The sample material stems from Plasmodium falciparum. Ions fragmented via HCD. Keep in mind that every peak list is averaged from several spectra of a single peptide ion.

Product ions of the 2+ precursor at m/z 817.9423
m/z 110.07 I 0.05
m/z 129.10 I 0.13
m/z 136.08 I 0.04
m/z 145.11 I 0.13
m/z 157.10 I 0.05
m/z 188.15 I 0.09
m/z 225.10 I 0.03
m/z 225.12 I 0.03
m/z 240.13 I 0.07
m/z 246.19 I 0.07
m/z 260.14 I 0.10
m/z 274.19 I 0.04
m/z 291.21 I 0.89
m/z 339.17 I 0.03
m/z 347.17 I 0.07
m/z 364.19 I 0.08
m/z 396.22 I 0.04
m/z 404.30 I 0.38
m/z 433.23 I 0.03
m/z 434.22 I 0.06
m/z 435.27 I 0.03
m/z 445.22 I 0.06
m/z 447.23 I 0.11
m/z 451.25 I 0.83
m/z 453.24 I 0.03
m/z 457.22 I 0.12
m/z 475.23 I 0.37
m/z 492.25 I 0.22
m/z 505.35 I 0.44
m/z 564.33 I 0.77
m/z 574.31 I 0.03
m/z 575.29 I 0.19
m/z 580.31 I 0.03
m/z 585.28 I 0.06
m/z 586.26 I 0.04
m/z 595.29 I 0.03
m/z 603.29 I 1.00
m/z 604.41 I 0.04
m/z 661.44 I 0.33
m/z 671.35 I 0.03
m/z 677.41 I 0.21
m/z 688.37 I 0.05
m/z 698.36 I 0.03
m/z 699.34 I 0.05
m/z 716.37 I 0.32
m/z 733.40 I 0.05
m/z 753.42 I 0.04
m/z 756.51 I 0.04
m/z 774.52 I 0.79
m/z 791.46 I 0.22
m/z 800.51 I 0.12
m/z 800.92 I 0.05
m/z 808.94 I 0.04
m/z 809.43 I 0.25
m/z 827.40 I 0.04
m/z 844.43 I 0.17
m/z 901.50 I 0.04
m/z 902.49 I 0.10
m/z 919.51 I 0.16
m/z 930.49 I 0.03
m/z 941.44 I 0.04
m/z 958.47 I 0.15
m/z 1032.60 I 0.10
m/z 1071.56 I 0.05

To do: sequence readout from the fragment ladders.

The precursor appears at m/z 817.9423 with charge 2+; its neutral mass is 1633.870 Da.

Starting from water plus a proton (19.018), the y series reads from the C-terminus:
y1 291.21: +272.19 = K(+144.10)
y(n) 451.25: +160.04 = a gap (could be C + G, in either order)
y(n) 564.33: +113.08 = L/I
y(n) 677.41: +113.08 = L/I
y(n) 791.46: +114.05 = N
y(n) 919.51: +128.05 = Q
y(n) 1032.60: +113.09 = L/I
Gap between the last y ion and the whole peptide (MH+): 602.28 = a gap, not read here

The b ions, taken from the N-terminus, build up from a proton (1.007):
b1 260.14: +259.13 = D with the terminal +144.10
b2 347.17: +87.03 = S
b3 475.23: +128.06 = Q
b4 603.29: +128.06 = Q
b5 716.37: +113.08 = L/I
b6 844.43: +128.06 = Q
b7 958.47: +114.04 = N
b8 1071.56: +113.09 = L/I
From the final b ion to the whole peptide (MH+ minus water): 545.31 = a gap, not read here

These singly charged ions give only part of the sequence: (itraq4)-DSQQLQNLL<160.04>K(itraq4). L stands for leucine or isoleucine, which have the same mass.

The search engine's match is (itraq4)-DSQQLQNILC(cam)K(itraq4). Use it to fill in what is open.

160.04 = C(cam) (calculated 160.031)
Peptide mass: 1633.870 Da (calculated).

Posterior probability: 0.99
Fragment matches: whole tag (145.11); b1 (260.14); y1-NH3 (274.19); y1 (291.21); b2 (347.17); y2-H2O (433.23); y2-NH3 (434.22); a3 (447.23); y2 (451.25); b3-H2O (457.22); b3 (475.23); y3 (564.33); a4 (575.29); b4-H2O (585.28); b4-NH3 (586.26); b4 (603.29); y4 (677.41); y10++ (688.37); b5-H2O (698.36); b5-NH3 (699.34); b5 (716.37); y5 (791.46); precursor-H2O++ (808.94); precursor-NH3++ (809.43); b6-NH3 (827.40); b6 (844.43); y6-NH3 (902.49); y6 (919.51); b7-NH3 (941.44); b7 (958.47); y7 (1032.60); b8 (1071.56)